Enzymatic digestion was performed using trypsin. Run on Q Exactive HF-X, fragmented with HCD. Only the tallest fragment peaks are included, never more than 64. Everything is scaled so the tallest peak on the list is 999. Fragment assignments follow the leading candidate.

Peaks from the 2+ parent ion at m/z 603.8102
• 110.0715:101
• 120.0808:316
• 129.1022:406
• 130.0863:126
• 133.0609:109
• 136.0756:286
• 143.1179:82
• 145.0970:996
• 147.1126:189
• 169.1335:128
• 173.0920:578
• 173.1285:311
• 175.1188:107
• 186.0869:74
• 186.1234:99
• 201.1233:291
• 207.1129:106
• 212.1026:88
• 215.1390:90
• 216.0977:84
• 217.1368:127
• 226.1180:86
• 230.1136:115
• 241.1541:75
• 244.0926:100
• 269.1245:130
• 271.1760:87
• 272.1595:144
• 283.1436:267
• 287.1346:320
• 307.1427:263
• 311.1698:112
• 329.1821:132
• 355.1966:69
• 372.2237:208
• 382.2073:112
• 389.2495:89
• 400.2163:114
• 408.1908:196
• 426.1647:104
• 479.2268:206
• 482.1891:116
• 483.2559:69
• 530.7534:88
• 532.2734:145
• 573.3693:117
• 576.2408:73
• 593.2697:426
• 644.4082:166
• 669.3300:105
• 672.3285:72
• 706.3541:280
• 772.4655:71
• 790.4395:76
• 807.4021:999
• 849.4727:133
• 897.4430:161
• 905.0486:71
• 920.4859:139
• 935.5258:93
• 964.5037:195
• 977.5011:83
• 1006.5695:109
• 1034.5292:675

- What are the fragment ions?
  y1 +K at 147.1126; y2 +C(+57.02) at 307.1427; y3 +T at 408.1908; y4 +A at 479.2268; y5 +N at 593.2697; y6 +I at 706.3541; y7 +T at 807.4021; y8 +I at 920.4859; y9 +G at 977.5011; y10 +G at 1034.5292; b2 +TA at 173.0920; b3 +G at 230.1136; b4 +G at 287.1346; b5 +I at 400.2163; y1-18 at 129.1022; y1-17 at 130.0863; y5-17 at 576.2408; b3-18 at 212.1026; b4-18 at 269.1245; b5-18 at 382.2073; b6-18 at 483.2559; a2 at 145.0970; a5 at 372.2237; internal NA at 186.0869; internal IT at 215.1390; internal GIT at 272.1595; internal TIN-18 at 311.1698; internal TIN at 329.1821

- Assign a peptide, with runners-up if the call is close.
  {"TAGGITINATC(+57.02)K": "99%"}

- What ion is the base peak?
  mz=807.4021; ion=y7; description=the last 7 residues (TINATCK), charge 1+

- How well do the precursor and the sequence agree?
  By calculation the m/z is 603.8110, which means an error of -1.3 ppm.

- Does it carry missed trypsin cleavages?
  No site was missed.